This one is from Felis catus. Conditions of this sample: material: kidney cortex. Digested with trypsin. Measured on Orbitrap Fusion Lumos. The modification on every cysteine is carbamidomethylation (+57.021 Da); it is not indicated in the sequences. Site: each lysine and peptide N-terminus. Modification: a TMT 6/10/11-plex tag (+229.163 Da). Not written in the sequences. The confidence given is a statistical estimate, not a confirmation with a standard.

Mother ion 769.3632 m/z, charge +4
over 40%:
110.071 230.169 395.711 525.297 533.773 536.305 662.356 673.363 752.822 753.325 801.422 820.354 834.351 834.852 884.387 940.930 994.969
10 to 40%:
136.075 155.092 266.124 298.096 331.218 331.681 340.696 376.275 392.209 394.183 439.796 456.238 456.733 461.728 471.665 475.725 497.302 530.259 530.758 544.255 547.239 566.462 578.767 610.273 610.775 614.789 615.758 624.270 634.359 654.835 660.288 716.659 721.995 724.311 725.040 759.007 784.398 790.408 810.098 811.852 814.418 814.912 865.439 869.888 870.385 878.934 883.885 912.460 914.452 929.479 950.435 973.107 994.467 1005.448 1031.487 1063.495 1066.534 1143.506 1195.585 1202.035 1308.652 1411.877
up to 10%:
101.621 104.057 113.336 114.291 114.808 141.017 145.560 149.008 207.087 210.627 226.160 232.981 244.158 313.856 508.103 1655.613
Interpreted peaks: 376.275 (y_1 +K) | 536.305 (y_2 +C) | 673.363 (y_3 +H) | 801.422 (y_4 +Q) | 929.479 (y_5 +Q) | 1066.534 (y_6 +H) | 533.773 (y_6^2) | 1195.585 (y_7 +E) | 654.835 (y_8^2 +L) | 814.418 (y_11^2 +GYV) | 878.934 (y_12^2 +E) | 914.452 (y_13^2 +A) | 994.467 (y_14^2 +C) | 331.218 (b_1 +T) | 525.297 (b_3 +GH) | 662.356 (b_4 +H) | 331.681 (b_4^2) | 790.408 (b_5 +Q) | 395.711 (b_5^2) | 950.435 (b_6 +C) | 475.725 (b_6^2) | 544.255 (b_7^2 +H) | 624.270 (b_8^2 +C) | 724.311 (b_10^2 +AE) | 752.822 (b_11^2 +G) | 834.351 (b_12^2 +Y) | 883.885 (b_13^2 +V) | 784.398 (y_4-NH3) | 912.460 (y_5-NH3) | 456.733 (y_5-NH3^2) | 615.758 (b_8-NH3^2) | 497.302 (a_3) | 634.359 (a_4) | 266.124 (internal HQ) | 298.096 (internal CH) | 394.183 (internal HQQ) | 110.071 (imm H) | 136.075 (imm Y) | 230.169 (whole tag) | 753.325 (b_11^2 isotope) | 834.852 (b_12^2 isotope)
Putative peptide: TGHHQCHCAEGYVLEHQQHCK (very high)
Monoisotopic mass: 3073.4223 Da
Mass error: +0.4 ppm
Explained intensity: 61%
Source protein: EGF-like domain-containing protein (LRP2, A0ABI8A380)
Residues: 366-386
Measured neutral mass: 3073.424 Da